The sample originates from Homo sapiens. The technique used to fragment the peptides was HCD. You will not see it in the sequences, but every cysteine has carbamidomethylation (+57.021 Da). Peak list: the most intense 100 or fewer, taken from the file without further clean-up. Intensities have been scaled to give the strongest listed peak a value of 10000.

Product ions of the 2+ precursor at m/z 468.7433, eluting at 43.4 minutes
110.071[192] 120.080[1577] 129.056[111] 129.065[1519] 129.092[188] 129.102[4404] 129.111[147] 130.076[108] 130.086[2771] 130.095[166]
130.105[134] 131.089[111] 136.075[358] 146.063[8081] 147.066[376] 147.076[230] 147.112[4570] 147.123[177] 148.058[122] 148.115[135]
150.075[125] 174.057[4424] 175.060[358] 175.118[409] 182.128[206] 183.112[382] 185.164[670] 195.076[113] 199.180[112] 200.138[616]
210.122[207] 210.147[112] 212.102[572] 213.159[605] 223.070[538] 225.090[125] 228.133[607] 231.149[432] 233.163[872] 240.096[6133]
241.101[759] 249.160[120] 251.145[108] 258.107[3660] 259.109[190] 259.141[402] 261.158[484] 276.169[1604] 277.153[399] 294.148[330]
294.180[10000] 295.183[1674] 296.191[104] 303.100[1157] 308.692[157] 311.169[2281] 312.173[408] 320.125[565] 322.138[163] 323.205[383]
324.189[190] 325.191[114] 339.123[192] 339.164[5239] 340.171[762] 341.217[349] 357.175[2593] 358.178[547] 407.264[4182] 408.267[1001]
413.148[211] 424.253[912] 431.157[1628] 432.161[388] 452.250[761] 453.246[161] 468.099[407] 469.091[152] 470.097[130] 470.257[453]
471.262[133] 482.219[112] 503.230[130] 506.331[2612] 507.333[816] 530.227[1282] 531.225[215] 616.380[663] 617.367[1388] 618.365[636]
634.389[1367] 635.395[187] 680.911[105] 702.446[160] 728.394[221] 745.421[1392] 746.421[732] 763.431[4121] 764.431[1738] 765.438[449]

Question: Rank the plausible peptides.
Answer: [+42.0106]-MEQVIFK
P(correct): 0.99
Competing matches: none in contention

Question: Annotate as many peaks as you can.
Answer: 120.080 Imm-F | 129.102 y1-H2O | 130.086 y1-NH3 | 131.089 y1-NH3 M+1 | 146.063 a1 | 147.066 a1 M+1 | 147.112 y1 | 148.115 y1 M+1 | 174.057 b1 | 175.060 b1 M+1 | 185.164 internal VI-CO | 200.138 internal QV-CO | 213.159 internal VI | 228.133 internal QV | 233.163 internal IF-CO | 240.096 internal EQ-H2O | 241.101 internal EQ-H2O M+1 | 258.107 internal EQ | 259.109 internal EQ M+1 | 261.158 internal IF | 276.169 y2-H2O | 277.153 y2-NH3 | 294.180 y2 | 295.183 y2 M+1 | 303.100 b2 | 339.164 internal EQV-H2O | 340.171 internal EQV-H2O M+1 | 341.217 internal QVI | 357.175 internal EQV | 358.178 internal EQV M+1 | 407.264 y3 | 408.267 y3 M+1 | 413.148 b3-H2O | 431.157 b3 | 432.161 b3 M+1 | 470.257 internal EQVI | 471.262 internal EQVI M+1 | 506.331 y4 | 507.333 y4 M+1 | 530.227 b4 | 617.367 y5-NH3 | 618.365 y5-NH3 M+1 | 634.389 y5 | 635.395 y5 M+1 | 745.421 y6-H2O | 746.421 y6-H2O M+1 | 763.431 y6 | 764.431 y6 M+1 | 765.438 y6 M+2

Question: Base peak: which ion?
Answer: m/z 294.180 represents y2, namely the last 2 residues (FK), charge 1+.

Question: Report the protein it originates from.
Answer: Actin-related protein 3 (ACTR3, P61158), residues 93 to 99.

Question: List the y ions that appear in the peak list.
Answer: y1, y2, y3, y4, y5 and y6.

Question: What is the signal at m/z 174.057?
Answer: The annotation at m/z 174.057 is b1, which stands for the first residue (M), charge 1+.